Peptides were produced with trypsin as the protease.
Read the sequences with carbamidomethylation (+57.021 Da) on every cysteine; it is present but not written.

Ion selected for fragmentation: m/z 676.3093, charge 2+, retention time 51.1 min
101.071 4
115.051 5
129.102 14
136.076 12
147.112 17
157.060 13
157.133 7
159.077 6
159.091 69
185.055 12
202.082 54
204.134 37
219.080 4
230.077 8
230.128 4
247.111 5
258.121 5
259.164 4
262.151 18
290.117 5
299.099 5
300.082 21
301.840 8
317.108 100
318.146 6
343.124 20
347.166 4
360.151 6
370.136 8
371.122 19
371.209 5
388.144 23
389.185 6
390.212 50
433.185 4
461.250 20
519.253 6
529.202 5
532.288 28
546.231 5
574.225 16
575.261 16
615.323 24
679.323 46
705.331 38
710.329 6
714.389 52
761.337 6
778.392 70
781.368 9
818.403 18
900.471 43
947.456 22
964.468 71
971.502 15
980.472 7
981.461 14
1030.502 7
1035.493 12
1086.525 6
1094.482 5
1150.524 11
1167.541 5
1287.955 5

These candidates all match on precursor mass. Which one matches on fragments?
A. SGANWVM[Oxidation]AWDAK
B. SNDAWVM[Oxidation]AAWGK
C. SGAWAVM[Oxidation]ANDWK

The peptide is SNDAWVM[Oxidation]AAWGK (B). Compare the matched b and y ions: 2 for A, 14 for B and 1 for C.

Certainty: 99%
Explained peaks: b3+ at 317.108, y8+ at 964.468, y7+ at 778.392, imm W at 159.091, b2+ at 202.082, y7-CH4SO+ at 714.389, y3+ at 390.212, y6+ at 679.323, y8-CH4SO+ at 900.471, y2+ at 204.134, y5+ at 532.288, y6-CH4SO+ at 615.323, b4+ at 388.144, b3-NH3+ at 300.082, y4+ at 461.250, b4-NH3+ at 371.122, y1+ at 147.112, b5+ at 574.225, y9-CH4SO+ at 971.502, y1-H2O+ at 129.102, y9+ at 1035.493, b2-NH3+ at 185.055, y10+ at 1150.524, b4-H2O+ at 370.136, int(ND) at 230.077, int(VM[Oxidation]A) at 318.146, int(VM[Oxidation]AA) at 389.185, a4+ at 360.151, int(M[Oxidation]AA) at 290.117, a5+ at 546.231, int(AW) at 258.121, b3-H2O+ at 299.099, int(VM[Oxidation]) at 247.111, int(AW-CO) at 230.128, int(M[Oxidation]A) at 219.080